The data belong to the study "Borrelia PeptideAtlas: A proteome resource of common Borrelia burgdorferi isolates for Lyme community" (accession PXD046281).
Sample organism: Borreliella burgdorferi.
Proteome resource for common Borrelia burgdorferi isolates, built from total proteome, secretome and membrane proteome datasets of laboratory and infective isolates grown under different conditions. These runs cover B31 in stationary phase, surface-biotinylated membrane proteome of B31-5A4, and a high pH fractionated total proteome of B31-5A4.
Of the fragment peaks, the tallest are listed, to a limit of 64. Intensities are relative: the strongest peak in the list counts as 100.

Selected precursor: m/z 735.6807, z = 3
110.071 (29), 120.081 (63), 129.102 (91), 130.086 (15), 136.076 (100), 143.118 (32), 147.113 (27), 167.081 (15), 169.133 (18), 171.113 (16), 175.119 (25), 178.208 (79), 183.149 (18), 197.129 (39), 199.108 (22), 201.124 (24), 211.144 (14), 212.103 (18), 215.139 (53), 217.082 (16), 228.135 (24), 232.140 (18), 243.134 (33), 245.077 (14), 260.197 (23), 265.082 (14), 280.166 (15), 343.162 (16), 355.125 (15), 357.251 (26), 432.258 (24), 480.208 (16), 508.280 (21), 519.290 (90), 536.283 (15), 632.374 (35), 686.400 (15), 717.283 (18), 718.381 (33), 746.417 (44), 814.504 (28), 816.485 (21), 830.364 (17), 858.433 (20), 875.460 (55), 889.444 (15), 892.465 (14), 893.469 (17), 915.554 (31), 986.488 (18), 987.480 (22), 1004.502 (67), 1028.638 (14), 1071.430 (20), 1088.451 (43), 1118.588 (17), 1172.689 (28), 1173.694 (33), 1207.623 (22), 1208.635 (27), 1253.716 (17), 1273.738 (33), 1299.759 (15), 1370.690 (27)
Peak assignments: 519.290 [y5] | 1004.502 [y9] | 875.460 [y8] | 746.417 [y7] | 1088.451 [b9] | 632.374 [y6] | 175.119 [y1] | 432.258 [y4] | 987.480 [y9-H2O isotope] | 858.433 [y8-NH3] | 986.488 [y9-H2O] | 232.140 [y2] | 830.364 [b7] | 480.208 [b8^2+] | 245.077 [a2]
Ranked matches:
1) [+42.0106]-DN[+0.9840]SDKNLEEIEENLSSIGR (toss-up)
2) [+42.0106]-DNSDKN[+0.9840]LEEIEENLSSIGR (toss-up)
Precursor neutral mass: 2204.020 Da